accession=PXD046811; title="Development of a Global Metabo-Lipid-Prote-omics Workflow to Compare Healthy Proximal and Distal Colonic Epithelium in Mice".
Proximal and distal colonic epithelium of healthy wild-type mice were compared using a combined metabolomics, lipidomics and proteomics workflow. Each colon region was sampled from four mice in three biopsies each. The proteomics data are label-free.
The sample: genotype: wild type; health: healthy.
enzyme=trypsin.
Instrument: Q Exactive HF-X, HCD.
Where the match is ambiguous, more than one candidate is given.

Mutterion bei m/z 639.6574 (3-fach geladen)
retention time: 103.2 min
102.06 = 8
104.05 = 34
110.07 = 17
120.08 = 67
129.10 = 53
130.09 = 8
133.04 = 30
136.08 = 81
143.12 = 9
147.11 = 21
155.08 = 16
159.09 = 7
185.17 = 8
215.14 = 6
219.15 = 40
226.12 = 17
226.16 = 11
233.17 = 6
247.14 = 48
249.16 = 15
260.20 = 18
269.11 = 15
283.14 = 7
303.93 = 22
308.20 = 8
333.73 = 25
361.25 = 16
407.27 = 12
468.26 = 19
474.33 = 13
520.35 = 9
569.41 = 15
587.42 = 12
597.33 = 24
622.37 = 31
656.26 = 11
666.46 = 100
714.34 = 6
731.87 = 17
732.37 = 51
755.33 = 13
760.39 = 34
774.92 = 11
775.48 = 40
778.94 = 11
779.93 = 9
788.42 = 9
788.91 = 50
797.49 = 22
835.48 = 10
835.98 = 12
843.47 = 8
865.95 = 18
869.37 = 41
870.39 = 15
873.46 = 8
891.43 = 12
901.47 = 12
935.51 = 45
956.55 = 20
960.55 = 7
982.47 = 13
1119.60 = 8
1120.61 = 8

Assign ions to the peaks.
147.11 y1
260.20 y2
361.25 y3
474.33 y4
587.42 y5
775.48 y7
935.51 y8
468.26 y8++
269.11 b2
656.26 b5
755.33 b6
869.37 b8
982.47 b9
129.10 y1-H2O
130.09 y1-NH3
104.05 M immonium
110.07 H immonium
133.04 C(cam) immonium
159.09 W immonium

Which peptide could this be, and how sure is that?
1. MHWSNVGGLC[Carbamidomethyl]GMILTLK	0.99